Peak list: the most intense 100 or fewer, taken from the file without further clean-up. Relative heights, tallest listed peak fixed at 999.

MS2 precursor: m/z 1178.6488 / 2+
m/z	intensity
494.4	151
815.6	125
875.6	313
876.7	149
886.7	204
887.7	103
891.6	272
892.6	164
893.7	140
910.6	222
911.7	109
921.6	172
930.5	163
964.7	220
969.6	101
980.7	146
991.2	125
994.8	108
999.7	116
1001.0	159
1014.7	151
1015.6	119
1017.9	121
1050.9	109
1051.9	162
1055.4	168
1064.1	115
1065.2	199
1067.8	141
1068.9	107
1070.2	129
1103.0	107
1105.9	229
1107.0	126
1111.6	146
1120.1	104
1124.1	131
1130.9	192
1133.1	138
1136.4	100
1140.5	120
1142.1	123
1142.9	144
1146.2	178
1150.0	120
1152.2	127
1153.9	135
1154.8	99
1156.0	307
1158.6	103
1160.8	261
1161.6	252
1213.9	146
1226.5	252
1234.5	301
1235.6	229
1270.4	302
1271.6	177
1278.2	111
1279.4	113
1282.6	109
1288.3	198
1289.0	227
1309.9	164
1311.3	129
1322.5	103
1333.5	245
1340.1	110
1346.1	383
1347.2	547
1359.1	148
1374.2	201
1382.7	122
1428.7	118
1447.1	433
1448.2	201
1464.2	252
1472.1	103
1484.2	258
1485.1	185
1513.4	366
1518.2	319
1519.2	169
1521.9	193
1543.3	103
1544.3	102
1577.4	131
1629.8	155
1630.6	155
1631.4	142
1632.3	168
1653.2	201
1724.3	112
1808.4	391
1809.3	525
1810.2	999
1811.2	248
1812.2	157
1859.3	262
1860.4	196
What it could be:
* VLVADPMLATGGTMIAAIEELIK, probable
Modified residues: none
Elemental formula: C105H182N24O32S2
Monoisotopic mass: 2355.2793 Da
Precursor error: +1.6 ppm
Matched intensity: 19%
Backbone bonds with an ion: 9 of 22
Stretches of unproven order: V1-D5, P6-L8, G12-T13, A17-K23
Annotation:
1447.1: y14
1346.1: y13
1518.2: y15
1859.3: y18
1289.0: y12
910.6: b9
886.7: y8
1448.2: y14+i
1860.4: y18+i
1130.9: y10
1519.2: y15+i
930.5: y18^2
815.6: y7
999.7: y9
1050.9: b11-H2O
911.7: b9+i
887.7: y8+i

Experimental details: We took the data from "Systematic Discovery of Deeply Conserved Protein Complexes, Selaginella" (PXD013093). Species: Selaginella moellendorffii. Recorded for this sample: run type: fraction series; material: green tissue; extract: native protein extract, size exclusion chromatography; fraction: SEC fraction 26. Cleavage enzyme: trypsin. The measurements were made on Orbitrap Fusion Lumos. Low-resolution MS/MS; allow 0.5 m/z on fragment masses.